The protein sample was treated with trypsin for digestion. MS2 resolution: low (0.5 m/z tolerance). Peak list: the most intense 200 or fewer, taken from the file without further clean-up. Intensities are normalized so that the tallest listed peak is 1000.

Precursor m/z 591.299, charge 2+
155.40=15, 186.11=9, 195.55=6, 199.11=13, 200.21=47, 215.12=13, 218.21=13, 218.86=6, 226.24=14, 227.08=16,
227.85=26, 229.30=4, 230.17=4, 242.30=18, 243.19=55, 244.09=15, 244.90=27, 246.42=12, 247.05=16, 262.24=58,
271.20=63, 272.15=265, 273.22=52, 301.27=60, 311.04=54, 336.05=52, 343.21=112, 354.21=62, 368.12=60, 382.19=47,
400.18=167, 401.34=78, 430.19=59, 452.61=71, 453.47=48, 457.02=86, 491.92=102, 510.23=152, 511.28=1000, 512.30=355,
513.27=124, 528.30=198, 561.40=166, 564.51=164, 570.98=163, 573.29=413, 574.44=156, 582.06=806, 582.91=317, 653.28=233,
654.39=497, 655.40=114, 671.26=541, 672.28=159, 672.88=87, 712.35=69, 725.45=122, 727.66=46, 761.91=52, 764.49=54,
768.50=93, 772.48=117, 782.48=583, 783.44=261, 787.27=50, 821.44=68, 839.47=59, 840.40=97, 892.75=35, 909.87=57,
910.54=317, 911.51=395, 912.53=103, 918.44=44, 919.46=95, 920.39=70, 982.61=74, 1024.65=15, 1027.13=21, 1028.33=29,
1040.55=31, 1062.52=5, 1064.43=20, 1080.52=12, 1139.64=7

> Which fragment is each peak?
272.15 is y2 +PR, 343.21 is y3 +A, 511.28 is y5 +PA, 654.39 is y6 +E(me), 725.45 is y7 +A, 782.48 is y8 +G, 911.51 is y9 +E, 982.61 is y10 +A, 491.92 is y10(2+), 200.21 is b3 +AAG, 271.20 is b4 +A, 400.18 is b5 +E, 528.30 is b7 +GA, 671.26 is b8 +E(me), 768.50 is b9 +P, 839.47 is b10 +A, 910.54 is b11 +A, 764.49 is y8-H2O, 382.19 is b5-H2O, 510.23 is b7-H2O, 653.28 is b8-H2O, 821.44 is b10-H2O, 243.19 is a4, 582.06 is precursor-H2O(2+), 512.30 is y5+i, 655.40 is y6+i, 672.28 is b8+i, 783.44 is y8+i, 912.53 is y9+i

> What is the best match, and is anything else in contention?
AAGAEGAE(me)PAAPR, 90%

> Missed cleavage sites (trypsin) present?
No missed cleavages.